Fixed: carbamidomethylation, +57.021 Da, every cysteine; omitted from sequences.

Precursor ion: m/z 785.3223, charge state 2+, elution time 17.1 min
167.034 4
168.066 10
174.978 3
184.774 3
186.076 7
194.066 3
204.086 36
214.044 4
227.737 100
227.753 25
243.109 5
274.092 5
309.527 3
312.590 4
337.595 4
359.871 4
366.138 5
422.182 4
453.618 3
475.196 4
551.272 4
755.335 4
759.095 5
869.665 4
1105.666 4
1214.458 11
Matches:
#1 GGQISCSTNQDSCR: 0.60
Neutral mass: 1568.630 Da
Annotation: 422.182 y3 +SCR, 1214.458 y10, 243.109 b3 +GGQ, 475.196 y8-18^2+

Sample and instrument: Proteins were digested with trypsin. The technique used to fragment the peptides was HCD.